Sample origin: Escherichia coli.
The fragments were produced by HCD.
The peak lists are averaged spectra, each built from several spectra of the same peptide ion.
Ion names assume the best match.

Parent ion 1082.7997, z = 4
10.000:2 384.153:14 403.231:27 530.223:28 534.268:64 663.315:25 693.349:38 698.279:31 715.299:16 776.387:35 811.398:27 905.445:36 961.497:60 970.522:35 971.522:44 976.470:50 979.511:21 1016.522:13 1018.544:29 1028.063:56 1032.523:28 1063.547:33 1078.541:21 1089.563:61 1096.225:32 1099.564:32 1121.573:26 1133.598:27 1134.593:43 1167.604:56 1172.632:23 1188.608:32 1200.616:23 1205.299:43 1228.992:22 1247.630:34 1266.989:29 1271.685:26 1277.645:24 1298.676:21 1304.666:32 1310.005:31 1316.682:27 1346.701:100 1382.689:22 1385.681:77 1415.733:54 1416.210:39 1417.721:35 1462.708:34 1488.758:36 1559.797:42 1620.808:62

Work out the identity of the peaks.
534.27 [y(4)], 663.32 [y(5) +E], 776.39 [y(6) +L], 905.45 [y(7) +E], 976.47 [y(8) +A], 1089.56 [y(9) +I], 1188.61 [y(10) +V], 1316.68 [y(11) +Q], 1417.72 [y(12) +T], 1488.76 [y(13) +A], 1559.80 [y(14) +A], 961.50 [y(17)(2+) +PHQ], 1063.55 [y(19)(2+) +GF], 1247.63 [y(23)(2+)], 1346.70 [y(25)(2+) +PT], 1096.23 [y(30)(3+)], 1167.60 [y(32)(3+) +TL], 1205.30 [y(33)(3+) +L], 1228.99 [y(34)(3+) +A], 1266.99 [y(35)(3+) +N], 1310.01 [y(36)(3+) +E], 530.22 [b(5)], 715.30 [b(7) +NA], 1298.68 [y(11)-H2O], 1462.71 [y(27)-H2O(2+)], 384.15 [b(4)-NH3], 698.28 [b(7)-NH3], 1121.57 [b(22)-H2O(2+)], 1078.54 [parent-NH3(4+)]

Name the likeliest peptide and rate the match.
ANSQENALTLAC(cam)LLHPTPALSGFPHQAATQVIAELEPFDR
Confidence in the match: almost certain

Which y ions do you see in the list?
y4, y5, y6, y7, y8, y9, y10, y11, y12, y13, y14, y17, y19, y23, y25, y30, y32, y33, y34, y35 and y36.

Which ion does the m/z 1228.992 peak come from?
m/z 1228.992 represents y(34)(3+), namely the last 34 residues (ALTLACLLHPTPALSGFPHQAATQVIAELEPFDR), charge 3+.

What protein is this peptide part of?
Isochorismate synthase EntC (entC, P0AEJ2), residues 285 to 324.

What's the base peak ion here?
m/z 1346.701 is due to y(25)(2+), that is, the last 25 residues (PTPALSGFPHQAATQVIAELEPFDR), charge 2+.